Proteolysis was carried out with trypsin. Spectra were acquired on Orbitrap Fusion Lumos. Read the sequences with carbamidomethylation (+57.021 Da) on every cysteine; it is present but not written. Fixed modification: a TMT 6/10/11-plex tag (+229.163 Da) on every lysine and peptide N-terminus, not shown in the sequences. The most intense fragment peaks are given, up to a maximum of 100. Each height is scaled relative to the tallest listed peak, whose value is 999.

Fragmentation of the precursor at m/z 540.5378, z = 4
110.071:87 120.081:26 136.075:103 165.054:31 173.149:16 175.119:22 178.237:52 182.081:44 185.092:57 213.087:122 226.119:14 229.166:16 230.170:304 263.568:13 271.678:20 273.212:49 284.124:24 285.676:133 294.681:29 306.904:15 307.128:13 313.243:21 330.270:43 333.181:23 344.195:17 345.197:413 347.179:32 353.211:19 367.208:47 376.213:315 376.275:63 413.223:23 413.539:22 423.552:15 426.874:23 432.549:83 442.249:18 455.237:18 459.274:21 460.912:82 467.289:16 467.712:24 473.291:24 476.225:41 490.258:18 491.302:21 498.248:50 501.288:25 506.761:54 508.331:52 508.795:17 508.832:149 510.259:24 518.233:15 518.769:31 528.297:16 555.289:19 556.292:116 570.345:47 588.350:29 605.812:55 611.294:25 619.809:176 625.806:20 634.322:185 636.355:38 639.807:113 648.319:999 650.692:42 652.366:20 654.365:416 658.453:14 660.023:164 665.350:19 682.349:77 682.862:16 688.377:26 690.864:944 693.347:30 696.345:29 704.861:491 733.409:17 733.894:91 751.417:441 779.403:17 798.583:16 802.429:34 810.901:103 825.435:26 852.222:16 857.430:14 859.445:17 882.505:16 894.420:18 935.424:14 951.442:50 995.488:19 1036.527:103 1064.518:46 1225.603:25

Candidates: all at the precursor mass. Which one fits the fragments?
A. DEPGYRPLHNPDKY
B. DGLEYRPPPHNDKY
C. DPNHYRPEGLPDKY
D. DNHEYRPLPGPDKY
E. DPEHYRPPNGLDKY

DPNHYRPEGLPDKY, listed as C.

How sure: 0.99
Assigned peaks: 110.071 -> H immonium; 136.075 -> Y immonium; 182.081 -> y1; 185.092 -> int. PD-28; 213.087 -> int. PD; 230.170 -> tag ion; 284.124 -> int. PEG; 345.197 -> b1; 347.179 -> b4^2+; 367.208 -> y4-18^2+; 376.213 -> y4^2+; 413.539 -> b8^3+; 432.549 -> b9^3+; 442.249 -> b2; 473.291 -> int. DK; 498.248 -> b6-17^2+; 506.761 -> b6^2+; 528.297 -> a3; 555.289 -> b7^2+; 556.292 -> b3; 570.345 -> int. PDK; 611.294 -> b8-17^2+; 619.809 -> b8^2+; 636.355 -> y3-18; 639.807 -> b9-17^2+; 648.319 -> b9^2+; 652.366 -> y9^2+; 654.365 -> y3; 660.023 -> b13^3+; 693.347 -> b4; 696.345 -> b10-17^2+; 704.861 -> b10^2+; 733.409 -> y4-18; 733.894 -> y10^2+; 751.417 -> y4; 802.429 -> y11^2+; 810.901 -> b12^2+; 859.445 -> y12^2+; 995.488 -> b6-17